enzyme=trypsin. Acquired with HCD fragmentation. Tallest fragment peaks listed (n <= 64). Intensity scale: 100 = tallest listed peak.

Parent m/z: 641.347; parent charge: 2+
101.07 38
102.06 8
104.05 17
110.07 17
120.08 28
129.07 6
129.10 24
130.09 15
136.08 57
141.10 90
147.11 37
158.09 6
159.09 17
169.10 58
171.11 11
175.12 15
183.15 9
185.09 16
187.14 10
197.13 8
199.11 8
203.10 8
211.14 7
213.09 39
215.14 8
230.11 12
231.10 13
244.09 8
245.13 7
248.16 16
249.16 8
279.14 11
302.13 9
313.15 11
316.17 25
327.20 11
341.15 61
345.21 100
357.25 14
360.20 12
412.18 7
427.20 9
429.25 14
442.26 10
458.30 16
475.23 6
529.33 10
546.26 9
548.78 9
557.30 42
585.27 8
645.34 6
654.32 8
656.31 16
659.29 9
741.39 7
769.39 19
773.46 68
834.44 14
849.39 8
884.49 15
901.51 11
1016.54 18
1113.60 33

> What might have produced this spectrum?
{"PAPDQPFALPTK": "secure"}

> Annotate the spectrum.
101.07 is Imm-Q; 120.08 is Imm-F; 129.10 is y1-H2O; 130.09 is y1-NH3; 141.10 is a2; 147.11 is y1; 169.10 is b2; 171.11 is internal PT-CO; 183.15 is internal LP-CO; 185.09 is internal PD-CO; 199.11 is internal PT; 211.14 is internal LP; 213.09 is internal PD; 244.09 is internal DQ; 245.13 is internal PF; 248.16 is y2; 316.17 is internal PFA; 327.20 is y3-H2O; 341.15 is internal PDQ; 345.21 is y3; 412.18 is internal APDQ; 429.25 is internal PFAL; 442.26 is y8-H2O++; 458.30 is y4; 529.33 is y5; 548.78 is y10-NH3++; 557.30 is y10++; 585.27 is internal PDQPF; 656.31 is internal PDQPFA; 773.46 is y7; 884.49 is y8-NH3; 901.51 is y8; 1016.54 is y9; 1113.60 is y10

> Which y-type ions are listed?
y1, y2, y3, y4, y5, y7, y8, y9 and y10.

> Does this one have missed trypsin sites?
Zero.

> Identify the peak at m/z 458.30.
m/z 458.30, ion y4, the last 4 residues (LPTK), charge 1+.